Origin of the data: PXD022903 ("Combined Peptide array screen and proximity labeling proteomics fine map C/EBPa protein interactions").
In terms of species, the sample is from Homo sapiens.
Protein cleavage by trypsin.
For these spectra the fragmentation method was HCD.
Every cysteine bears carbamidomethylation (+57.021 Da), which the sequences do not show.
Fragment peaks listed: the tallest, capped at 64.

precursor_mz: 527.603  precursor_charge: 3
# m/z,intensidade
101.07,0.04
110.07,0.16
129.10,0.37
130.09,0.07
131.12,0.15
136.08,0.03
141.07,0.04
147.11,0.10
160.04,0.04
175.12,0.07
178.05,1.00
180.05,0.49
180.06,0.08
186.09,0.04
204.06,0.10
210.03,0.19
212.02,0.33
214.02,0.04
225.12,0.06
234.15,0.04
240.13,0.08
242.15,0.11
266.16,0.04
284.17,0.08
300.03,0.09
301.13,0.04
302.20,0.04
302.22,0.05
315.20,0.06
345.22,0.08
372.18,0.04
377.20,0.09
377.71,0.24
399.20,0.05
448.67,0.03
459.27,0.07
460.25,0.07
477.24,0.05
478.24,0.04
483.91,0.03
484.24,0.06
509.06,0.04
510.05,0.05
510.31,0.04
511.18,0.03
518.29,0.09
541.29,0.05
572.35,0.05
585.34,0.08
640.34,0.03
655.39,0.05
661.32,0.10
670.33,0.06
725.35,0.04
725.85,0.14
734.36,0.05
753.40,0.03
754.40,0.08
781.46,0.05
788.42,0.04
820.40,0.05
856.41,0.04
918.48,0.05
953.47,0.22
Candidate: LQEEKPSEDQIHK (confidence 0.99)
PTMs: none
Elemental formula: C67H109N19O25
Explained intensity: 30%
Cleavages seen: 8 of 12
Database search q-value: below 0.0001
From protein: E3 ubiquitin-protein ligase RNF169 (RNF169, Q8NCN4)
Organism: Homo sapiens
Precursor neutral mass: 1579.787 Da
Residues whose order the peaks leave open: S7-E8, D9-I11
Peak labels: {"147.11": "y1", "284.17": "y2", "640.34": "y5", "856.41": "y7", "953.47": "y8", "477.24": "y8++", "541.29": "y9++", "670.33": "y11++", "734.36": "y12++", "242.15": "b2", "129.10": "y1-H2O", "130.09": "y1-NH3", "266.16": "y2-H2O", "661.32": "y11-H2O++", "725.35": "y12-H2O++", "725.85": "y12-NH3++", "225.12": "b2-NH3", "484.24": "int EEKP", "101.07": "immonium Q", "110.07": "immonium H"}